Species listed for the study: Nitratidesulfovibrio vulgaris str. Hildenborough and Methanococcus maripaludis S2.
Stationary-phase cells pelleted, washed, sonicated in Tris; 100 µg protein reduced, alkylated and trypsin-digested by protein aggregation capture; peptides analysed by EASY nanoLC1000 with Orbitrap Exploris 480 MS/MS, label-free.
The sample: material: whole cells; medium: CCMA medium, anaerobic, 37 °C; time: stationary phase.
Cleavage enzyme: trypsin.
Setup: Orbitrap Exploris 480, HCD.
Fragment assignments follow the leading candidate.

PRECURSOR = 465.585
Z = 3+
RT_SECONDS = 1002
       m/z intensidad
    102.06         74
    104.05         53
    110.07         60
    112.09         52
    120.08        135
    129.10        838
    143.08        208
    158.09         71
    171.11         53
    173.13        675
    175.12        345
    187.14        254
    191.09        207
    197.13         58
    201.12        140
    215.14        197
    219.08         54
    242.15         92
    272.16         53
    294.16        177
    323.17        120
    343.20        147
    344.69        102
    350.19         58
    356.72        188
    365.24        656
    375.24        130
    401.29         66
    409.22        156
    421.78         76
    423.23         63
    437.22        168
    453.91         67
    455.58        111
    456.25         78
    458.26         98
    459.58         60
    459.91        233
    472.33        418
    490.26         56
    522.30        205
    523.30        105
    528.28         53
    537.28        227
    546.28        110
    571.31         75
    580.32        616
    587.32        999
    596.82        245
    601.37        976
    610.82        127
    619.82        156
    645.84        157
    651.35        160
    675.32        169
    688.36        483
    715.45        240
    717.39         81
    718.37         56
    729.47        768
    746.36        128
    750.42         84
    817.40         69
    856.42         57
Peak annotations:
- 175.12: y1 +R
- 409.22: y3 +SF
- 522.30: y4 +L
- 651.35: y5 +E
- 750.42: y6 +V
- 219.08: b2 +SM
- 323.17: b5++ +NRR
- 437.22: b7++ +VE
- 537.28: b9++ +LS
- 610.82: b10++ +F
- 158.09: y1-NH3
- 523.30: y8-NH3++
- 580.32: y9-NH3++
- 645.84: y10-NH3++
- 856.42: b7-NH3
- 528.28: b9-H2O++
- 191.09: a2
- 459.58: precursor-H2O+++
- 459.91: precursor-NH3+++
- 102.06: immonium E
- 104.05: immonium M
- 112.09: immonium R-NH3
- 120.08: immonium F
Assignment: SMNRRVELSFR, confident
Molecular formula: C58H99N21O17S; Monoisotopic mass: 1393.7249 Da; Cleavages seen: 7 of 10; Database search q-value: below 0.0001; Source protein: OmpA family protein (DVU_1422, Q72C62); Organism: Nitratidesulfovibrio vulgaris; Precursor neutral mass: 1393.733 Da; Residues whose order the peaks leave open: S1-M2, N3-R5